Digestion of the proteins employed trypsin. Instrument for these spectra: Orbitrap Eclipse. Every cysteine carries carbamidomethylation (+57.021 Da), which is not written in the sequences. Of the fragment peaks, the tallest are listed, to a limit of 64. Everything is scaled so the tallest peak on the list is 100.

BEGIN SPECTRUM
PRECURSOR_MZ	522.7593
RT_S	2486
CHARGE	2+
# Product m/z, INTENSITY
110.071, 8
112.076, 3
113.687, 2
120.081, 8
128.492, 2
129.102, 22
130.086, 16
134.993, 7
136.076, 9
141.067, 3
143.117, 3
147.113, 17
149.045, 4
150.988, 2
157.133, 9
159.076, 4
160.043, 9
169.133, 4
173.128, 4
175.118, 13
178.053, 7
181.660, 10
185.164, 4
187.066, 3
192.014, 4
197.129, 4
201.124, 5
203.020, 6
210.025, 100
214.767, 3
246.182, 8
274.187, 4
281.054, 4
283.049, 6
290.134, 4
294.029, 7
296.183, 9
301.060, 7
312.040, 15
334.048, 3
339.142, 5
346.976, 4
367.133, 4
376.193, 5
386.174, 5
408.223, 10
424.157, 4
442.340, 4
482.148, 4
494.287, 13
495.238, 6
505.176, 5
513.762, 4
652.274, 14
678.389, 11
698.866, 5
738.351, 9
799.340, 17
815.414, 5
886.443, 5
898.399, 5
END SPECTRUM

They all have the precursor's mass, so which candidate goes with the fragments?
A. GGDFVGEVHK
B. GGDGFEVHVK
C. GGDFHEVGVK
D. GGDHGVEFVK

D fits best. Compare the matched b and y ions: 3 for A, 5 for B, 5 for C and 9 for D.

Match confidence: very strong, 99%
Assigned peaks: 147.113 y1 +K, 246.182 y2 +V, 678.389 y6, 408.223 y7 2+ +H, 367.133 b4, 424.157 b5 +G, 652.274 b7 +VE, 799.340 b8 +F, 898.399 b9 +V, 129.102 y1-H2O, 130.086 y1-NH3, 339.142 a4, 513.762 precursor-H2O 2+, 110.071 Imm-H, 120.081 Imm-F